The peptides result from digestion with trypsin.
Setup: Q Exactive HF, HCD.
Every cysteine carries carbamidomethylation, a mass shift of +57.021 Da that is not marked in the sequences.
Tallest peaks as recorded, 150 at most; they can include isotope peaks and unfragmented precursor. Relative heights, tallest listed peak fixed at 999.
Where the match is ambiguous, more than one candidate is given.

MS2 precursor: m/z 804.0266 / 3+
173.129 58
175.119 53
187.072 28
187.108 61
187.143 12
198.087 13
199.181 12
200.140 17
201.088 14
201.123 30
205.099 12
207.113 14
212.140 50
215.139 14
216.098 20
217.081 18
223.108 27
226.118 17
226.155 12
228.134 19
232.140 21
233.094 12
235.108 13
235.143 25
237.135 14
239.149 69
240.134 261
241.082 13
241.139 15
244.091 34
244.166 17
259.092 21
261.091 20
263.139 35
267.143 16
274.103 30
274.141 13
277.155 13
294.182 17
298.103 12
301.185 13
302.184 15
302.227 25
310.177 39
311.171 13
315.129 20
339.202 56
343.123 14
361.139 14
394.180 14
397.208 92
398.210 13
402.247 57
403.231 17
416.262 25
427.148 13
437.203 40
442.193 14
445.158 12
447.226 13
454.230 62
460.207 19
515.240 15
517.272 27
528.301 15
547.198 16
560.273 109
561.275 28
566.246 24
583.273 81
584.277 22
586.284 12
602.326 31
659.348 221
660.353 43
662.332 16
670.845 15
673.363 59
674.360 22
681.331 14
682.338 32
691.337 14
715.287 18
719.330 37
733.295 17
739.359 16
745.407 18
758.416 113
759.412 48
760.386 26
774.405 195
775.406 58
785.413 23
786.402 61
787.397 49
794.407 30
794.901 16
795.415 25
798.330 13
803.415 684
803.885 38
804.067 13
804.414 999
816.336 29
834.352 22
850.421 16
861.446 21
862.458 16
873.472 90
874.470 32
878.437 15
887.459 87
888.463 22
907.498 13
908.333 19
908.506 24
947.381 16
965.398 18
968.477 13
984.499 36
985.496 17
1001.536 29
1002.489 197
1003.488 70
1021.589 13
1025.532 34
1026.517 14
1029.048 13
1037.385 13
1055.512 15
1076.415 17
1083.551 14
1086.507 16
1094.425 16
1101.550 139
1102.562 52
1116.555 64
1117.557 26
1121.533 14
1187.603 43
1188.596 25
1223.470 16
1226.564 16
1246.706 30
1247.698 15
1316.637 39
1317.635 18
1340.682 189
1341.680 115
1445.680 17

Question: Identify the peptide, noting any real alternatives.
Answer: SVSGESGETMEEADQVTLYSYK [99%]

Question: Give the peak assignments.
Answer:
310.177	y(2)
397.208	y(3)
560.273	y(4)
673.363	y(5)
774.405	y(6)
873.472	y(7)
1001.536	y(8)
1116.555	y(9)
1187.603	y(10)
1316.637	y(11)
1445.680	y(12)
187.108	b(2)
274.141	b(3)
460.207	b(5)
733.295	b(8)
834.352	b(9)
965.398	b(10)
1094.425	b(11)
1223.470	b(12)
984.499	y(8)-NH3
442.193	b(5)-H2O
715.287	b(8)-H2O
816.336	b(9)-H2O
947.381	b(10)-H2O
1076.415	b(11)-H2O
274.103	internal SGE
315.129	internal ADQ
361.139	internal SGES
445.158	internal EEAD
398.210	y(3)+i
561.275	y(4)+i
674.360	y(5)+i
775.406	y(6)+i
874.470	y(7)+i
985.496	y(8)-NH3+i
1117.557	y(9)+i
1317.635	y(11)+i

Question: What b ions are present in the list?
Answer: b2, b3, b5, b8, b9, b10, b11 and b12.

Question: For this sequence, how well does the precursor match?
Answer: Using the theoretical m/z of 804.0249, one obtains an error of +2.1 ppm.